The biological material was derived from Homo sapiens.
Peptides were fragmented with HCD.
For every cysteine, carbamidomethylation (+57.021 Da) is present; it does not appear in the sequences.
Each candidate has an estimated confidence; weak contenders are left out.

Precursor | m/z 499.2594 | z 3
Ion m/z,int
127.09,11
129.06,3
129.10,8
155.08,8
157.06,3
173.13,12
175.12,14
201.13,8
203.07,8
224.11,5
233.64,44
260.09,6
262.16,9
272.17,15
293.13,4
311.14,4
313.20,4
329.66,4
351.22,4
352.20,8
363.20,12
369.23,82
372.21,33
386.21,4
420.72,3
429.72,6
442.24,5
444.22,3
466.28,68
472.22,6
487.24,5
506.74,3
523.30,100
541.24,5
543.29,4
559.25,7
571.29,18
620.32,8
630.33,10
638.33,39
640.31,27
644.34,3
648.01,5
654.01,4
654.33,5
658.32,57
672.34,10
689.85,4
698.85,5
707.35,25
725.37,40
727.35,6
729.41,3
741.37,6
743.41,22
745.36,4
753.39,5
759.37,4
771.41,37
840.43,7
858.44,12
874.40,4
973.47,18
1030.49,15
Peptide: VGREESLSDGPPPR, 99%
PTMs: none; Formula: C62H102N20O23; Theoretical neutral mass: 1494.7427 Da; Matched intensity: 86%; Organism: Homo sapiens
Annotated peaks: GP-CO internal (127.09) | a_2 (129.10) | GP internal (155.08) | SL-CO internal (173.13) | y_1 (175.12) | SL internal (201.13) | SD internal (203.07) | y_4++ (233.64) | SDG internal (260.09) | y_5++ (262.16) | y_2 (272.17) | b_3 (313.20) | b_6++ (329.66) | y_3-H2O (351.22) | y_3-NH3 (352.20) | y_3 (369.23) | b_7++ (386.21) | b_8-H2O++ (420.72) | b_8++ (429.72) | b_4 (442.24) | y_4 (466.28) | GREE internal (472.22) | b_9++ (487.24) | b_10-H2O++ (506.74) | y_5 (523.30) | a_5 (543.29) | b_5 (571.29) | y_6-H2O (620.32) | a_6 (630.33) | y_6 (638.33) | b_6-H2O (640.31) | b_6 (658.32) | y_13-H2O++ (689.85) | y_13++ (698.85) | y_7-H2O (707.35) | y_7 (725.37) | a_7 (743.41) | b_7-H2O (753.39) | b_7 (771.41) | b_8-H2O (840.43) | b_8 (858.44) | b_9 (973.47) | b_10 (1030.49)